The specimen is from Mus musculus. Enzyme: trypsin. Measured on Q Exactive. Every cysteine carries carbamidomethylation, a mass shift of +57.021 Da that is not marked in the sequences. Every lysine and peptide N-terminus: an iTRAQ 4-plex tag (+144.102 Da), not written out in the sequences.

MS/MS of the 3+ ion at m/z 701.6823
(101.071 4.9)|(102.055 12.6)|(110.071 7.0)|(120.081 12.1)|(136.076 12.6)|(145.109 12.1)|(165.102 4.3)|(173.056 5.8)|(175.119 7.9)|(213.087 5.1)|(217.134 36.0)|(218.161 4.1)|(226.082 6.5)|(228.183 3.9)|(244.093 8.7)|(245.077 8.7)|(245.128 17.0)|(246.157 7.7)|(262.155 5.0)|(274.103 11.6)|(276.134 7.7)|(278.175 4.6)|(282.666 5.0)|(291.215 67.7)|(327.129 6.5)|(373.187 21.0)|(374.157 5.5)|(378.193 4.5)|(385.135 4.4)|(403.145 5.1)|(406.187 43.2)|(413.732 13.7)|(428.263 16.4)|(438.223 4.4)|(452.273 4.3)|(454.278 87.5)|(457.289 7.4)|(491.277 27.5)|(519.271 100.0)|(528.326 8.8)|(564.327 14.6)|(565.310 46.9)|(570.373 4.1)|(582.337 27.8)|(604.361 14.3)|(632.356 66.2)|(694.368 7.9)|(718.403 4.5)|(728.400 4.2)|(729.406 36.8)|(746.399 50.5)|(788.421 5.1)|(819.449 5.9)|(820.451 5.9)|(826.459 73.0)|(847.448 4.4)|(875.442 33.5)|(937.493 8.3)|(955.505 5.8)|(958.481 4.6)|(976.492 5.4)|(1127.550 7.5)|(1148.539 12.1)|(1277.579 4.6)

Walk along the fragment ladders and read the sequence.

For the precursor at m/z 701.6823 in charge state 3+, the neutral mass is 2102.025 Da.

y series, C-terminal residue first, counted from water plus a proton (19.018):
y1 291.215: +272.197 = K(+144.10)
y2 454.278: +163.063 = Y
y3 582.337: +128.059 = Q
y4 729.406: +147.069 = F
y5 826.459: +97.053 = P
y6 955.505: +129.046 = E
y8 1127.550: +172.045 = a gap that fits D + G (order open)
Last y ion to whole peptide (MH+): 975.48 = residues not identified by this step

b ladder, read from the N-terminal end, beginning with a proton (1.007):
b1 246.157: +245.150 = T with the terminal +144.10
b2 406.187: +160.030 = C(+57.02)
b3 519.271: +113.084 = L/I
b4 632.356: +113.085 = L/I
b5 746.399: +114.043 = N
b6 875.442: +129.043 = E
b7 976.492: +101.050 = T
b9 1148.539: +172.047 = a gap that fits D + G (order open)
b10 1277.579: +129.040 = E

These steps get as far as TCLLNET[172.047]EPFQYK, leaving the gaps open. L stands for leucine or isoleucine, which have the same mass.

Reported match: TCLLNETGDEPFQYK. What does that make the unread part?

GD accounts for the 172.047 gap (calc. 172.048).
Peptide mass: 2102.023 Da (calculated).

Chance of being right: 99%
Fragment matches: [(101.071, "immonium Q"), (102.055, "immonium E"), (120.081, "immonium F"), (136.076, "immonium Y"), (145.109, "intact tag"), (173.056, "int. GD"), (217.134, "int. PF-CO"), (218.161, "a(1)"), (226.082, "int. NE-H2O"), (244.093, "int. NE"), (245.077, "int. DE"), (245.128, "int. PF"), (246.157, "b(1)"), (274.103, "int. TGD"), (276.134, "int. FQ"), (291.215, "y(1)"), (373.187, "int. PFQ"), (378.193, "a(2)"), (403.145, "int. ETGD"), (406.187, "b(2)"), (413.732, "y(5)^2+"), (454.278, "y(2)"), (491.277, "a(3)"), (519.271, "b(3)"), (564.327, "y(3)-H2O"), (565.310, "y(3)-NH3"), (582.337, "y(3)"), (604.361, "a(4)"), (632.356, "b(4)"), (718.403, "a(5)"), (729.406, "y(4)"), (746.399, "b(5)"), (826.459, "y(5)"), (847.448, "a(6)"), (875.442, "b(6)"), (937.493, "y(6)-H2O"), (955.505, "y(6)"), (958.481, "b(7)-H2O"), (976.492, "b(7)"), (1127.550, "y(8)"), (1148.539, "b(9)"), (1277.579, "b(10)")]